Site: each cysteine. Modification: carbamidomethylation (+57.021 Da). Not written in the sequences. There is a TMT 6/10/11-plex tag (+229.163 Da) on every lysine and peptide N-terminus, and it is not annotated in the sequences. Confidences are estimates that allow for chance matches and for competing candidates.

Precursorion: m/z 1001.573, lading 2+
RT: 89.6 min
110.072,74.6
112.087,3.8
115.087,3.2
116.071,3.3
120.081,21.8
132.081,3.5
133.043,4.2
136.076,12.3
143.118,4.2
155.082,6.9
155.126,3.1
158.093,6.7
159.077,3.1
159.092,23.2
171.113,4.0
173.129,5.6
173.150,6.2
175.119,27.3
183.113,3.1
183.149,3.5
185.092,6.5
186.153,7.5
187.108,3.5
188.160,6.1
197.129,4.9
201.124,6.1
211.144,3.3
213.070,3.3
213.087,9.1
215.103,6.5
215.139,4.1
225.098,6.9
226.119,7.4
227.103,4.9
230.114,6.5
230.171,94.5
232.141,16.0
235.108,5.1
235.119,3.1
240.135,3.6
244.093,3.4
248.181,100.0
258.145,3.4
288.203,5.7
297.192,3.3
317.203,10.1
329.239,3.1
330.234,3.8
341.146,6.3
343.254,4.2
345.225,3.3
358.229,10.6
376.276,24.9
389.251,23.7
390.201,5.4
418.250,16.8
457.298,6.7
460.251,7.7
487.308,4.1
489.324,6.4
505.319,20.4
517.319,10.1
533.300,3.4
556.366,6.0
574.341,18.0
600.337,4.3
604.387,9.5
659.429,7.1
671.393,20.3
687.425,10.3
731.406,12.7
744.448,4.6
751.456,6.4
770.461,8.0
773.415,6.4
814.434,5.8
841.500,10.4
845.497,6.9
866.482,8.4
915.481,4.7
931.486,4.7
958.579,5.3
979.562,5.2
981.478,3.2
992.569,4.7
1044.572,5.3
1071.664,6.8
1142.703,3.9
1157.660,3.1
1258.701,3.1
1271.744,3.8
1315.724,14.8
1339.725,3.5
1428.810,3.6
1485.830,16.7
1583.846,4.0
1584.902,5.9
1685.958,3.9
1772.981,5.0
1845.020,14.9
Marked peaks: 112.087 = immonium R-17; 158.093 = y1-17; 175.119 = y1; 230.171 = tag ion; 240.135 = internal TVG-18; 258.145 = internal TVG; 288.203 = y2; 317.203 = b1; 389.251 = y3; 418.250 = b2; 489.324 = a3; 517.319 = b3; 574.341 = b4; 659.429 = a5; 687.425 = b5; 731.406 = y7; 744.448 = b6; 845.497 = b7; 931.486 = y9; 958.579 = b8; 992.569 = precursor-18^2+; 1044.572 = y10; 1071.664 = b9; 1142.703 = b10; 1157.660 = y11; 1258.701 = y12; 1271.744 = b11; 1315.724 = y13; 1428.810 = y14; 1485.830 = y15; 1584.902 = y16; 1685.958 = y17
Suggested sequence: STVGIGTLLAEGIGDTIR, probability 99%
Modifications: only the fixed ones
Calculated monoisotopic mass: 2001.1309 Da
Intensity explained: 36%
Observed mass: 2001.131 Da

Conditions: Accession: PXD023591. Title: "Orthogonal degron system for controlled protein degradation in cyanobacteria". Derived from Synechococcus elongatus PCC 7942 = FACHB-805. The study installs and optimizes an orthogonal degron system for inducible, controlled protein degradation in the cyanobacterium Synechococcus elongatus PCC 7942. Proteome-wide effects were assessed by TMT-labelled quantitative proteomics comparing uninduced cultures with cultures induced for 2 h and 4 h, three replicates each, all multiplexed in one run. Conditions of this sample: strain: PCC 7942; method: TMT labelling, nanoLC-MS/MS Q Exactive HF-X, HCD DDA; mixed conditions: uninduced, 2 h induced, 4 h induced degron system (3 replicates each). Digested with trypsin.